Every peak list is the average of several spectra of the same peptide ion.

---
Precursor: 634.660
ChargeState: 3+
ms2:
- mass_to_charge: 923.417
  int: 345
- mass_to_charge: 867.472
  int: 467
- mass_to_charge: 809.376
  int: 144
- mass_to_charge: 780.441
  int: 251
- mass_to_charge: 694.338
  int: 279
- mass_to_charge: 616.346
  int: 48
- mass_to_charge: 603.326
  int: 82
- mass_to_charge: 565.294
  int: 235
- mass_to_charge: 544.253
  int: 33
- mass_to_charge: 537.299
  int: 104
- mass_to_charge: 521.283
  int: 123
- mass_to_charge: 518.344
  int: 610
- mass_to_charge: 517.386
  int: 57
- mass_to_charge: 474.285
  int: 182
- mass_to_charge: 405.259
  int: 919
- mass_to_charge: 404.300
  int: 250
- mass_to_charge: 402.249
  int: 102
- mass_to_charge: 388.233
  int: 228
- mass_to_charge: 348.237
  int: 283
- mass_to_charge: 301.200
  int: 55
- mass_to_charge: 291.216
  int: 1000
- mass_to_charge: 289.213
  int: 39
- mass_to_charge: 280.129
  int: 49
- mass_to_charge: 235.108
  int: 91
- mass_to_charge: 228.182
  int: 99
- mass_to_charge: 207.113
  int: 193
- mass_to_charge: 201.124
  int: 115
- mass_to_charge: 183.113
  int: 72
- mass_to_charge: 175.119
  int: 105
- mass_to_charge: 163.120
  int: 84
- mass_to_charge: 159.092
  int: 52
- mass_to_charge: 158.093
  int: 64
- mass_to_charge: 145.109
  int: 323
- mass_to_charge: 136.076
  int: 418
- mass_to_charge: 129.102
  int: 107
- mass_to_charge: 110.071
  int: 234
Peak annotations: y1+ = 291.216, y3+ = 518.344, y5+ = 780.441, y6+ = 867.472, b2+ = 405.259, b3+ = 565.294, b4+ = 694.338, y2-NH3+ = 388.233, y4-NH3+ = 616.346, a3+ = 537.299, internal IS-H2O = 183.113, internal IS = 201.124, internal SF-CO = 207.113, internal SF = 235.108, intact tag = 145.109
Call: [iTRAQ4plex]-FLC[Carbamidomethyl]ENNISFDINK[iTRAQ4plex], 99%
Modifications: an iTRAQ 4-plex tag on the N-terminus, carbamidomethylation on C3 and an iTRAQ 4-plex tag on K13; Calculated mass: 1900.9597 Da; Intensity explained: 63%; Stretches of unproven order: F1-L2, N5-I7, F9-D10, I11-N12

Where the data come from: The material is from Plasmodium falciparum. How were the ions fragmented? By HCD.